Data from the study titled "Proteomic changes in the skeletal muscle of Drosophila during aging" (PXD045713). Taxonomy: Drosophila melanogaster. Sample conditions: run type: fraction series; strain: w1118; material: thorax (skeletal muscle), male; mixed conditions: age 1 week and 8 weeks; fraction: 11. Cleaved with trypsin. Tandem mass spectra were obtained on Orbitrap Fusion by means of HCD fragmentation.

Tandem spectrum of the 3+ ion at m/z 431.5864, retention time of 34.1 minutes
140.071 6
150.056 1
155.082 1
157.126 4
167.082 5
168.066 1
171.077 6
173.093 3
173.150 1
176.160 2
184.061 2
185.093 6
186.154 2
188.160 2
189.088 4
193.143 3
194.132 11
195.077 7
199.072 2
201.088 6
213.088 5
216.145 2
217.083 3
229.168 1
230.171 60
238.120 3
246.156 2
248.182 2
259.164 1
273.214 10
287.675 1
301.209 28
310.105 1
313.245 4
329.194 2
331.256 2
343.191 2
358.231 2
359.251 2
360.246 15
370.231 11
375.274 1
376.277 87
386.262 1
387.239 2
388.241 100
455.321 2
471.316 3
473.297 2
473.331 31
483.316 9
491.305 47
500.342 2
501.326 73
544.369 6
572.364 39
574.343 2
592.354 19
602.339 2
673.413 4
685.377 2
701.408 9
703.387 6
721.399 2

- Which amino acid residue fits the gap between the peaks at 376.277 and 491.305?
  A gap of 115.028 fits aspartate (D), residue mass 115.027.

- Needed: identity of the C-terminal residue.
  K, lysine.

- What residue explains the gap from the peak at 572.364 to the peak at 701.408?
  The interval measures 129.044 and matches glutamate (E), residue mass 129.043.

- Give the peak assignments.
  * 388.241 = b2
* 376.277 = y1
* 501.326 = b3
* 230.171 = tag ion
* 491.305 = y2
* 572.364 = b4
* 473.331 = a3
* 301.209 = b1
* 592.354 = y3
* 360.246 = a2
* 370.231 = b2-H2O
* 273.214 = a1
* 483.316 = b3-H2O
* 701.408 = b5
* 544.369 = a4
* 201.088 = internal-AE
* 703.387 = y4-H2O
* 673.413 = a5
* 189.088 = internal-TD-CO
* 173.093 = internal-AE-CO
* 217.083 = internal-TD
* 199.072 = internal-TD-H2O
* 473.297 = y2-H2O
* 246.156 = y2++
* 721.399 = y4
* 359.251 = y1-NH3
* 574.343 = y3-H2O
* 287.675 = y3-H2O++

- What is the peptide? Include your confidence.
  - (tmt)-ASLAETDK(tmt) (almost certain, 99%)

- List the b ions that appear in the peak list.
  b1, b2, b3, b4 and b5.

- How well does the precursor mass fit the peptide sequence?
  The m/z should be 431.5869 in theory, so the error is -1.2 ppm.